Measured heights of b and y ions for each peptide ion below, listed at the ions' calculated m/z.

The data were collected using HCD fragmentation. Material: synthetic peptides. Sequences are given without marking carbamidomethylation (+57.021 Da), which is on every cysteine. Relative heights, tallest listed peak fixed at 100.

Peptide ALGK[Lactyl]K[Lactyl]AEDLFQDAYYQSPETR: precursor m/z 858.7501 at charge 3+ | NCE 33
```
175.119 (80) [y1]
185.128 (12) [b2]
242.150 (100) [b3]
276.167 (9) [y2]
502.262 (16) [y4]
589.294 (16) [y5]
717.353 (15) [y6]
880.416 (14) [y7]
1043.479 (10) [y8]
```

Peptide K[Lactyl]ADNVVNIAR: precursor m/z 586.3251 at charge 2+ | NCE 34
```
175.119 (37) [y1]
246.156 (10) [y2]
272.160 (17) [b2]
359.240 (8) [y3]
387.187 (16) [b3]
473.283 (26) [y4]
501.230 (9) [b4]
572.352 (57) [y5]
600.299 (7) [b5]
671.420 (20) [y6]
785.463 (30) [y7]
900.490 (100) [y8]
971.527 (52) [y9]
```

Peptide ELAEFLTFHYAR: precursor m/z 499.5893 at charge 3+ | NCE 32
```
175.119 (78) [y1]
243.134 (19) [b2]
246.156 (18) [y2]
273.643 (28) [y4^2+]
347.177 (42) [y5^2+]
397.701 (37) [y6^2+]
409.219 (40) [y3]
454.243 (57) [y7^2+]
527.777 (54) [y8^2+]
546.278 (69) [y4]
592.298 (14) [y9^2+]
627.817 (27) [y10^2+]
693.347 (57) [y5]
794.394 (100) [y6]
907.478 (30) [y7]
1054.547 (15) [y8]
1183.589 (1) [y9]
```

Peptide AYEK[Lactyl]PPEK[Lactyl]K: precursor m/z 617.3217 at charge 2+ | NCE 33
```
147.113 (10) [y1]
235.108 (12) [b2]
331.163 (1) [b5^2+]
335.692 (3) [y5^2+]
347.229 (7) [y2]
364.150 (4) [b3]
435.750 (3) [y6^2+]
476.271 (1) [y3]
500.271 (1) [y7^2+]
564.266 (3) [b4]
573.324 (11) [y4]
581.803 (1) [y8^2+]
670.377 (100) [y5]
870.493 (9) [y6]
999.536 (7) [y7]
```

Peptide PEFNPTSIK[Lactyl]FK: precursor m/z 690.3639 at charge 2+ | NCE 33
```
147.113 (21) [y1]
227.103 (100) [b2]
294.181 (47) [y2]
374.171 (53) [b3]
494.297 (43) [y3]
607.381 (40) [y4]
```

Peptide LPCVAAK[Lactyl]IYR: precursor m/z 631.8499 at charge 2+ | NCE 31
```
175.119 (33) [y1]
211.144 (23) [b2]
338.182 (13) [y2]
361.713 (1) [y5^2+]
446.766 (2) [y7^2+]
451.266 (10) [y3]
526.781 (1) [y8^2+]
541.280 (2) [b5]
612.317 (1) [b6]
651.382 (19) [y4]
722.420 (35) [y5]
793.457 (100) [y6]
812.433 (1) [b7]
892.525 (77) [y7]
```